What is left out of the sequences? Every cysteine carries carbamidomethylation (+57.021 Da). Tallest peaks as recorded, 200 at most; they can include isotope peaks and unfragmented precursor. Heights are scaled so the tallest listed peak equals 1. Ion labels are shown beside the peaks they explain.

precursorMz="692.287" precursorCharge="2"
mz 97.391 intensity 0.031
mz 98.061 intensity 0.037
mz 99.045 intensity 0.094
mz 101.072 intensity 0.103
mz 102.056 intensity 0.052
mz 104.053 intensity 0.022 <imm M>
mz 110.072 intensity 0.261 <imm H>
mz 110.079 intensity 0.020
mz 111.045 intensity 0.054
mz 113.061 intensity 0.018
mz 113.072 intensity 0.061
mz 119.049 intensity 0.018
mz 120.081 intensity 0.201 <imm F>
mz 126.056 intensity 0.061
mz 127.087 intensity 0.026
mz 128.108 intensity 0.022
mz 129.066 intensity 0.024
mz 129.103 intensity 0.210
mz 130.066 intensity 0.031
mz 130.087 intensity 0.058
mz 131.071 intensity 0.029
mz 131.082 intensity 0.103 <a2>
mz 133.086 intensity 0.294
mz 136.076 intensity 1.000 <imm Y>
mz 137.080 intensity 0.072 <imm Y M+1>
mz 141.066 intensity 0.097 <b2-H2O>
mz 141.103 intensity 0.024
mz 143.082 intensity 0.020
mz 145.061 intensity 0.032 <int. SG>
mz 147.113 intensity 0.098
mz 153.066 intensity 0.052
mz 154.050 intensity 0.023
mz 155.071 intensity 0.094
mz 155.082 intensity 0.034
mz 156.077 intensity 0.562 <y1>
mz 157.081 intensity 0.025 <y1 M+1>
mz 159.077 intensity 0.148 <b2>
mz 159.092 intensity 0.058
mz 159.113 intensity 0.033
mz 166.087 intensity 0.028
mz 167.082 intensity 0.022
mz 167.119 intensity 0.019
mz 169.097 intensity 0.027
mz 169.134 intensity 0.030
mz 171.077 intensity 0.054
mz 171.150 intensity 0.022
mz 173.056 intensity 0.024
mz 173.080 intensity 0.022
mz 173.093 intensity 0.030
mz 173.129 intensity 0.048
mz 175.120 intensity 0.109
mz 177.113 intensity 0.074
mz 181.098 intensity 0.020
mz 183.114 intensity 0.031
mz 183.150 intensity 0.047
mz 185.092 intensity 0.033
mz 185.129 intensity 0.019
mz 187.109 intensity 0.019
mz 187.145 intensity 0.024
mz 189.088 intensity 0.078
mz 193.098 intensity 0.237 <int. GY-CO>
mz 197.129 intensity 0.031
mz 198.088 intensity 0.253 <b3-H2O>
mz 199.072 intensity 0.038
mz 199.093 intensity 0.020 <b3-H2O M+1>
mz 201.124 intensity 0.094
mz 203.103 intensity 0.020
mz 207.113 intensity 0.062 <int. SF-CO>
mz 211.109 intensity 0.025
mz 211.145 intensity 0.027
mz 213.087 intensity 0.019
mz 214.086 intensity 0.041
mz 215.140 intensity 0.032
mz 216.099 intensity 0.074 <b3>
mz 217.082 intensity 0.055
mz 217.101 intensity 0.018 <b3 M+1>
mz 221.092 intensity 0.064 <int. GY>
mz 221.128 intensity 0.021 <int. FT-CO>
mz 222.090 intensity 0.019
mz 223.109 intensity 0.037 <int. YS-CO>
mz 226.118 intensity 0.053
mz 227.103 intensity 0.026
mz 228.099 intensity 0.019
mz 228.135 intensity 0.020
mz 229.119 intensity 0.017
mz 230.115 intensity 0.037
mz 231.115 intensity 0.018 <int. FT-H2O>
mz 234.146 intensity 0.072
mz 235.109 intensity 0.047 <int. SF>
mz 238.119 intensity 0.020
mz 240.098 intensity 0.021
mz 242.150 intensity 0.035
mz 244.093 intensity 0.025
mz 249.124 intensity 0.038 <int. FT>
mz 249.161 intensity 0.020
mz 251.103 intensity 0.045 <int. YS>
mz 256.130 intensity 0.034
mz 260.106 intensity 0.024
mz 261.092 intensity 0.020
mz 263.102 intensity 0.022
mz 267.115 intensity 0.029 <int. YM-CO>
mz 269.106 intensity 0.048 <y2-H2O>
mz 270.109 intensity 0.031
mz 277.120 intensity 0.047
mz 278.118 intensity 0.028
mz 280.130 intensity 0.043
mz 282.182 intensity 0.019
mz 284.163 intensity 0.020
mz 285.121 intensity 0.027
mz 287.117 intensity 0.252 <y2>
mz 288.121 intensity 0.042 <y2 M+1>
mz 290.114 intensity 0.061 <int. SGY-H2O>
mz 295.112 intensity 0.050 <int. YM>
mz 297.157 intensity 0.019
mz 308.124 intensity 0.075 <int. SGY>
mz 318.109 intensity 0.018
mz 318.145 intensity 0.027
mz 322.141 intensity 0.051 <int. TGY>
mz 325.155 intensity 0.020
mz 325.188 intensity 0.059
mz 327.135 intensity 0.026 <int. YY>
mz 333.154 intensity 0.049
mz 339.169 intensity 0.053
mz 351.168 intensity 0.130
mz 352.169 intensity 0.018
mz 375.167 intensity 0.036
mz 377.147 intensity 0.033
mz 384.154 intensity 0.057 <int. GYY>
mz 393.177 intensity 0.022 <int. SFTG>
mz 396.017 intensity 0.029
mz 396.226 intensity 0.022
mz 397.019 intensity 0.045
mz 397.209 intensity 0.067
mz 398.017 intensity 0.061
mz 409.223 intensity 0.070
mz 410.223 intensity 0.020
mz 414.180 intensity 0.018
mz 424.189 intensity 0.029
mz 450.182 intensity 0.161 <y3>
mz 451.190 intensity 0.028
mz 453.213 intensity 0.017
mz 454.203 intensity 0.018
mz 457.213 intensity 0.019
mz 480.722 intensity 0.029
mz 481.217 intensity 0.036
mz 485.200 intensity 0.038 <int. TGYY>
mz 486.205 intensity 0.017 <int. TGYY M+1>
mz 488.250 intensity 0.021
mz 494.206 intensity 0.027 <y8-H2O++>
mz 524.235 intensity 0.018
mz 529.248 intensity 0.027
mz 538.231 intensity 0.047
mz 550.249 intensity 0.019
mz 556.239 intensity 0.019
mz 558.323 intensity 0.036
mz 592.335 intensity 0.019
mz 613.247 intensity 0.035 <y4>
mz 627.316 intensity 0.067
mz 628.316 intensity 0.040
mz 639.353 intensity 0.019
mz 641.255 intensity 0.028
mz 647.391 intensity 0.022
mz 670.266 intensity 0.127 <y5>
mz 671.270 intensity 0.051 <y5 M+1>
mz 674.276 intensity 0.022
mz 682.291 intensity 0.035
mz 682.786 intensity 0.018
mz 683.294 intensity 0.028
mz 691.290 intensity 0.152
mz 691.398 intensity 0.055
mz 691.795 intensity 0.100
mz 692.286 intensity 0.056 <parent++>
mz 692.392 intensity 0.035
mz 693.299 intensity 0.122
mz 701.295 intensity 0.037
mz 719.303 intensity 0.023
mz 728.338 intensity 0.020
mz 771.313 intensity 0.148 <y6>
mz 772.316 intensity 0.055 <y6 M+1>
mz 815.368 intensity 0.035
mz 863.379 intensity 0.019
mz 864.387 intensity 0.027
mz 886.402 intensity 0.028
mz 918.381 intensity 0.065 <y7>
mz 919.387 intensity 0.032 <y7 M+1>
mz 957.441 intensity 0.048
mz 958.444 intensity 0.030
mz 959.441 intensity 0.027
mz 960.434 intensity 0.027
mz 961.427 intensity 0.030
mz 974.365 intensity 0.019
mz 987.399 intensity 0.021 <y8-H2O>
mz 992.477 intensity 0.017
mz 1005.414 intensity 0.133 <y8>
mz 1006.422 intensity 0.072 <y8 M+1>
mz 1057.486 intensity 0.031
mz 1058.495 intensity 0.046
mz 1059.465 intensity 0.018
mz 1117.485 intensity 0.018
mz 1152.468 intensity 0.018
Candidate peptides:
#1 ASGYSFTGYYMH (almost certain)
Mods: none; Intensity explained: 47%; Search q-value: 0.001; Peptide ends: one end was not made by the enzyme

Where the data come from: The protease here was trypsin. Setup: Q Exactive HF, HCD.